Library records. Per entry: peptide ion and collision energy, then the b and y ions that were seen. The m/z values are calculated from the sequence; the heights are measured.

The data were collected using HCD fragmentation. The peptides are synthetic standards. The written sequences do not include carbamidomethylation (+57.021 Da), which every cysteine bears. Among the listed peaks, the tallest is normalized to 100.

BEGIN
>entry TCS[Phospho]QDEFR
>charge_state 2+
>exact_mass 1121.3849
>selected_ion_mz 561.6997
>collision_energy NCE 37
          m/z abundance (%)    annotation
      175.119         58.98            y1
      262.086         31.01            b2
      322.187        100.00            y2
      451.230         75.98            y3
      511.176          7.00          y7++
      566.257         98.00            y4
      694.315         49.00            y5
      861.314         11.00            y6
END

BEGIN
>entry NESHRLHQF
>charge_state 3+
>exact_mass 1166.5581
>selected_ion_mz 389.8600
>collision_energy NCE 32
          m/z abundance (%)    annotation
      166.086        100.00            y1
      244.093         12.65            b2
      294.145         20.69            y2
      419.228         32.18          y6++
      431.204         17.24            y3
      437.718         10.35          b7++
      462.744         47.12          y7++
      527.265         19.54          y8++
      624.285          8.04            b5
      700.389         20.69            y5
      737.369          6.90            b6
      874.428          8.04            b7
      924.480          6.90            y7
END

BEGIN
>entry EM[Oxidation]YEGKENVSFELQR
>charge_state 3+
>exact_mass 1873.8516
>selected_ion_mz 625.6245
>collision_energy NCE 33
          m/z abundance (%)    annotation
      175.119         13.00            y1
      277.085         11.00            b2
      303.178          8.00            y2
      346.690          2.00          y5++
      390.206          1.00          y6++
      416.262         26.00            y3
      440.149          3.00            b3
      545.304         41.99            y4
      561.283          3.00          y9++
      625.330         16.00         y10++
      653.841         14.00         y11++
      692.373         50.00            y5
      718.362          9.00         y12++
      779.405        100.00            y6
      799.894         18.99         y13++
      878.473         11.00            y7
      883.350          1.00            b7
      992.516         13.00            y8
      997.393          3.00            b8
     1121.559         14.00            y9
     1306.675          2.00           y11
END

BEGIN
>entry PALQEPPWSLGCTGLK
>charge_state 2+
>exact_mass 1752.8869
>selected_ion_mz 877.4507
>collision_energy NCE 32
          m/z abundance (%)    annotation
      147.113          2.00            y1
      169.097         28.00            b2
      282.181         16.00            b3
      317.218          2.00            y3
      410.240         17.00            b4
      418.266          3.00            y4
      539.282         18.99            b5
      559.787          3.00         y10++
      578.297          3.00            y5
      608.313         24.00         y11++
      635.318         13.00            y6
      636.335          4.00            b6
      748.402          7.00            y7
      835.434         10.00            y8
      919.467          2.00            b8
     1021.514          6.00            y9
     1118.566         17.00           y10
     1215.619        100.00           y11
     1344.662         10.00           y12
     1472.720          3.00           y13
     1585.804          1.00           y14
END

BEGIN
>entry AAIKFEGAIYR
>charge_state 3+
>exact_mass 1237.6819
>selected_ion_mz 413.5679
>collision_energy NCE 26
          m/z abundance (%)    annotation
      143.081         33.01            b2
      175.119         11.00            y1
      226.137         12.00          y3++
      256.166          2.00            b3
      261.655          3.00          y4++
      330.689          1.00          b6++
      338.182         68.99            y2
      359.200          2.00          b7++
      384.261          1.00            b4
      451.266         60.01            y3
      492.269         89.99          y8++
      522.303         16.00            y4
      531.329          4.00            b5
      548.811         85.99          y9++
      579.325         48.00            y5
      584.330         56.98         y10++
      660.372          5.00            b6
      708.367         31.01            y6
      717.393         23.00            b7
      788.430         16.00            b8
      855.436        100.00            y7
      983.531          9.00            y8
END

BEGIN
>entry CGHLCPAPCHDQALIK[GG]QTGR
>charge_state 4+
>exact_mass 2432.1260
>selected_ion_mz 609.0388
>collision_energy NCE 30
          m/z abundance (%)    annotation
      175.119          7.00            y1
      218.059          3.00            b2
      232.140         12.00            y2
      314.620          8.00          b5++
      333.188         33.01            y3
      352.196         26.00          y5++
      355.118         10.00            b3
      363.147         13.00          b6++
      398.665         13.00          b7++
      408.738         21.00          y6++
      461.247         64.01            y4
      468.202         11.00            b4
      478.522          4.00        b12+++
      502.201          3.00        b13+++
      546.611          4.00        y13+++
      628.233         39.99            b5
      653.250          6.00         b11++
      658.303          4.00        b16+++
      690.871         18.99         y11++
      703.385         70.02            y5
      717.279         30.00         b12++
      752.798        100.00         b13++
      770.886          8.00         y12++
      796.323         21.00            b7
      809.340         79.00         b14++
      816.469         24.00            y6
      819.412         66.02         y13++
      865.882         26.00         b15++
      903.457         11.00         y15++
END

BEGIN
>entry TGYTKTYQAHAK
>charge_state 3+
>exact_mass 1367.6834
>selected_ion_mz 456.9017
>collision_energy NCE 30
          m/z abundance (%)    annotation
      147.113         11.00            y1
      159.076         37.99            b2
      218.150         21.00            y2
      322.140          9.00            b3
      355.209         16.00            y3
      408.200          3.00          b7++
      409.711          4.00          y7++
      426.246         22.00            y4
      473.759         28.00          y8++
      524.283         54.00          y9++
      551.282          4.00            b5
      554.305         17.00            y5
      576.278          3.00         b10++
      605.814         50.98         y10++
      611.796          1.00         b11++
      634.325        100.00         y11++
      652.330          3.00            b6
      717.368         31.01            y6
      818.416         73.00            y7
      946.510         17.00            y8
     1047.558          8.00            y9
END